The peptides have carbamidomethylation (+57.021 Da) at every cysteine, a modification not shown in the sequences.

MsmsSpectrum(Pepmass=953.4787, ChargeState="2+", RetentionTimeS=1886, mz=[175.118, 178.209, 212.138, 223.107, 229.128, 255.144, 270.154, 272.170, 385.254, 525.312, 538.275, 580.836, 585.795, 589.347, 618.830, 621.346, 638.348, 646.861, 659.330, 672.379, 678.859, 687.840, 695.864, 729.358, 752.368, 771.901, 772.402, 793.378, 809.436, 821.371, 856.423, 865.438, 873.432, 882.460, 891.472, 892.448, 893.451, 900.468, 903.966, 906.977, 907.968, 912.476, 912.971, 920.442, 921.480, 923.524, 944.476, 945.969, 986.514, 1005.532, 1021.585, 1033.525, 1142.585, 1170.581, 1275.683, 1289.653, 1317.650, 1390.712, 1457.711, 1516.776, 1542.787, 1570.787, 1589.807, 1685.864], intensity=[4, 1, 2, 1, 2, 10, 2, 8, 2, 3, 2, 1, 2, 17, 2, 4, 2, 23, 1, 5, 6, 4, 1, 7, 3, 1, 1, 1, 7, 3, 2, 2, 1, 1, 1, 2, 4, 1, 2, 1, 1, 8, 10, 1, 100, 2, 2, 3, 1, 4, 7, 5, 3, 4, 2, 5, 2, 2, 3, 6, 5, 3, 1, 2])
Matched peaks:
175.118  y1 +R
272.170  y2 +P
385.254  y3 +I
873.432  y7
986.514  y8 +I
621.346  y10²⁺ +RV
678.859  y11²⁺ +D
1542.787  y13 +AD
821.371  b7
920.442  b8 +V
1033.525  b9 +I
1170.581  b10 +H
585.795  b10²⁺
1317.650  b11 +F
659.330  b11²⁺
687.840  b12²⁺ +G
255.144  y2-NH3
525.312  y5-CH4SO
672.379  y6-CH4SO
809.436  y7-CH4SO
1021.585  y9-CH4SO
589.347  y10-CH4SO²⁺
646.861  y11-CH4SO²⁺
1457.711  b13-CH4SO
1570.787  b14-CH4SO
793.378  a7
892.448  a8
1005.532  a9
1142.585  a10
1289.653  a11
921.480  precursor-CH4SO²⁺
944.476  precursor-H2O²⁺
Match: LSYADDRVIHFGM[Oxidation]IPR
Chance of being right: 99%
Not ruled out: -
PTMs: oxidation on M13
Molecular formula: C85H132N24O24S
Calculated monoisotopic mass: 1904.9567 Da
Precursor mass error: -7.3 ppm
Share of listed intensity explained: 75%
Bond coverage: 12 of 15
Protein match: Mg-chelatase subunit ChlI-like protein (Fjoh_4336, A5FBS5)
Organism: Flavobacterium johnsoniae
Measured neutral mass: 1904.943 Da

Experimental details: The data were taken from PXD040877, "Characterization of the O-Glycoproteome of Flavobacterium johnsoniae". organism=Flavobacterium johnsoniae UW101. Experimental condition: strain: UW101; material: soluble fraction; extract: SDS-PAGE gel bands, trypsin digest. Cleaved with trypsin. The spectra were recorded on Orbitrap Fusion Lumos.